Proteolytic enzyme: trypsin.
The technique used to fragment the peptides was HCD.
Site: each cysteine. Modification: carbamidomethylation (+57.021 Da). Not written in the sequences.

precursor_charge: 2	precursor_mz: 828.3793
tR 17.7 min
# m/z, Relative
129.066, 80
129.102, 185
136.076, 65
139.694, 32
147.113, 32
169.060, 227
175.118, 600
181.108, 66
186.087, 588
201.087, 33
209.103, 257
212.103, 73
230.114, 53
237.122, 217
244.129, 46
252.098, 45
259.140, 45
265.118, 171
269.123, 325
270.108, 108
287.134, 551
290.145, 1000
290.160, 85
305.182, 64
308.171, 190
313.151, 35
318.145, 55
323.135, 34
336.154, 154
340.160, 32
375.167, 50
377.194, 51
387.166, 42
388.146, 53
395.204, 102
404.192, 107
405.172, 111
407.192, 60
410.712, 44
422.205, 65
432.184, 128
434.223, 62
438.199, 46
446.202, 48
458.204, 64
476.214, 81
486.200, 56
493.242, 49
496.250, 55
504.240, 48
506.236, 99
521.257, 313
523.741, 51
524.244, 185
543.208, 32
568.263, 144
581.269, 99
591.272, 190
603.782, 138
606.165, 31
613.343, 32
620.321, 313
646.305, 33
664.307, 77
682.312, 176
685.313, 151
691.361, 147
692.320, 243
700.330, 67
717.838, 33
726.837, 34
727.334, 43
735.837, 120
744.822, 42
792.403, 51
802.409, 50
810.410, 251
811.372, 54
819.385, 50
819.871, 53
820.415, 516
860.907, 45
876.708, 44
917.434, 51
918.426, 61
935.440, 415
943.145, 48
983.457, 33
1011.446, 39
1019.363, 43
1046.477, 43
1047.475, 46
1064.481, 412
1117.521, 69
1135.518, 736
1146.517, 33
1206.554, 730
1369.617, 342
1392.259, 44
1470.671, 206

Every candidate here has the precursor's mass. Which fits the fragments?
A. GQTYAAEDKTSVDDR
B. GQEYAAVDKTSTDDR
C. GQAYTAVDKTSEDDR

Choice A, GQTYAAEDKTSVDDR. Matched b and y ion counts: 20 for A, 6 for B and 10 for C.

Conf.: almost certain
Peak annotations: immonium Y = 136.076, b2-NH3 = 169.060, y1 = 175.118, b2 = 186.087, int AE = 201.087, int QT-H2O = 212.103, int QT = 230.114, int TY-CO = 237.122, int DK = 244.129, a3 = 259.140, int TY = 265.118, b3-H2O = 269.123, b3-NH3 = 270.108, b3 = 287.134, y2 = 290.145, int TYA-H2O = 318.145, int TYA = 336.154, y3-NH3 = 388.146, y3 = 405.172, int TYAA = 407.192, y7 2+ = 410.712, b4-H2O = 432.184, y4 = 504.240, y9-H2O 2+ = 523.741, b10-H2O 2+ = 524.244, y10 2+ = 568.263, y5 = 591.272, y11 2+ = 603.782, y12 2+ = 685.313, y6 = 692.320, y13-H2O 2+ = 726.837, y13-H2O 2+ M+1 = 727.334, y13 2+ = 735.837, y7-H2O = 802.409, precursor-NH3 2+ = 819.871, y7 = 820.415, y8-H2O = 917.434, y8 = 935.440, y9-H2O = 1046.477, b10-H2O = 1047.475, y9 = 1064.481, y10 = 1135.518, y11 = 1206.554, y12 = 1369.617, y13 = 1470.671